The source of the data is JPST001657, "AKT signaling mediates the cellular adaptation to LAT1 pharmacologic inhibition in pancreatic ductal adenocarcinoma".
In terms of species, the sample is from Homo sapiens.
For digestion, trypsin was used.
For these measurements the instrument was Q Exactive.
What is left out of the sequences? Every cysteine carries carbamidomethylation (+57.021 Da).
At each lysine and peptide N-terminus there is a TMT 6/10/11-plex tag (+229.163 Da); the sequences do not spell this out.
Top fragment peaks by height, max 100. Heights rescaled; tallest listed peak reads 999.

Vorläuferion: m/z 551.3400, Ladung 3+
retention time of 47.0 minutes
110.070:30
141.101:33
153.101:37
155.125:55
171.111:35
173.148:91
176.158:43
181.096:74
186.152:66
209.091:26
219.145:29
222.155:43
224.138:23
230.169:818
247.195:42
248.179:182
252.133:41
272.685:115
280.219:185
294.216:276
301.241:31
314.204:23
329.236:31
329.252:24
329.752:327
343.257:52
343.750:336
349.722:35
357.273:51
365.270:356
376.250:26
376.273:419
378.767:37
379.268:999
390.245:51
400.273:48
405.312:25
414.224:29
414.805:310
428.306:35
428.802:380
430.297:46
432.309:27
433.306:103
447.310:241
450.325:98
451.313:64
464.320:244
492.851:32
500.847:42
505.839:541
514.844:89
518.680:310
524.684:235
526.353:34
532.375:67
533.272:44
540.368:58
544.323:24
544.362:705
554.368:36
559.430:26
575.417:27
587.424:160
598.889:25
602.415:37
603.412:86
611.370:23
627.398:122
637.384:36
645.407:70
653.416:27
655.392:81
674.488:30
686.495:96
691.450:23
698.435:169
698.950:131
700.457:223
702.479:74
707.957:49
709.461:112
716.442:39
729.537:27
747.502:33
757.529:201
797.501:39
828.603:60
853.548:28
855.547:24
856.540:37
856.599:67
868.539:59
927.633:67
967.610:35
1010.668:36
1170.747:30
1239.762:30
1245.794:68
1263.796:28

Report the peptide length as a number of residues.
It has 9 residues.

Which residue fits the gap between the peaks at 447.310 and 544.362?
Gap of 97.052 observed, consistent with residue mass 97.053 for proline (P).

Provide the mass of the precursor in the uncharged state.
1650.998 Da [(m/z − 1.00728) × 3].

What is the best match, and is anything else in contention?
KVAVAT[+79.9663]PAK
Confidence in the match: 99%

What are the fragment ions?
379.268	b3++
230.169	intact tag
544.362	y3
505.839	b6-H3PO4++
376.273	y1
428.802	b4++
343.750	b2++
518.680	precursor-H3PO4+++
294.216	b1++
464.320	b5++
447.310	y2
757.529	b3
698.435	y5-H3PO4
587.424	b1
627.398	y4-H3PO4
272.685	y3++
686.495	b2
927.633	b5
856.599	b4
828.603	a4
868.539	y7-H3PO4
797.501	y6-H3PO4
554.368	b7-H3PO4++
1010.668	b6-H3PO4
171.111	VA internal
349.722	y5-H3PO4++
967.610	y8-H3PO4
526.353	y3-H2O
729.537	a3
559.430	a1
314.204	y4-H3PO4++

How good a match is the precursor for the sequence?
The calculated value is m/z 551.3420, and the resulting error is -3.7 ppm.

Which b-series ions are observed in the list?
b1, b2, b3, b4 and b5.

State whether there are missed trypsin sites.
1 altogether: after K1.